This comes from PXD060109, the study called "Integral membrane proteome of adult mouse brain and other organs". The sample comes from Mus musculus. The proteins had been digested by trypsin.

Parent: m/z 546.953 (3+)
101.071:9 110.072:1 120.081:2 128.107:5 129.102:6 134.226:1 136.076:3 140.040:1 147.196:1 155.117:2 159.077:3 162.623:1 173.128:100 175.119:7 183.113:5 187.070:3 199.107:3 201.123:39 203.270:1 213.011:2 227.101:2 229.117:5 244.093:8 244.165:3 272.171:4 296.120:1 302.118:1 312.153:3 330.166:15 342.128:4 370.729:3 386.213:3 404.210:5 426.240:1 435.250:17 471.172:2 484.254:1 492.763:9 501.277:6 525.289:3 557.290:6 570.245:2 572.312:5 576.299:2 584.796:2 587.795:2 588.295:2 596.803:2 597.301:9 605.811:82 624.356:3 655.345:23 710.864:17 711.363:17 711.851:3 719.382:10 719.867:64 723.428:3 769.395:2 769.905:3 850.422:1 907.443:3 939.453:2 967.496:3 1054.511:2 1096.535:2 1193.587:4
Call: TVEVPEDEVVRNPR [high, 99%]
Molecular formula: C69H115N21O25
Protein: Protein LYRIC (Mtdh, Q80WJ7)
Observed mass: 1637.837 Da
Order not shown by the fragments: V9-R11
Peak labels: 175.12 = y1 | 272.17 = y2 | 386.21 = y3 | 370.73 = y6++ | 435.25 = y7++ | 492.76 = y8++ | 557.29 = y9++ | 605.81 = y10++ | 655.35 = y11++ | 719.87 = y12++ | 769.40 = y13++ | 201.12 = b2 | 330.17 = b3 | 525.29 = y4-NH3 | 624.36 = y5-NH3 | 723.43 = y6-NH3 | 426.24 = y7-H2O++ | 967.50 = y8-NH3 | 484.25 = y8-NH3++ | 1096.54 = y9-NH3 | 1193.59 = y10-NH3 | 596.80 = y10-H2O++ | 597.30 = y10-NH3++ | 710.86 = y12-H2O++ | 183.11 = b2-H2O | 312.15 = b3-H2O | 173.13 = a2 | 199.11 = internal PE-CO | 227.10 = internal PE | 229.12 = internal VE | 342.13 = internal PED | 471.17 = internal PEDE | 711.36 = y12-H2O++ isotope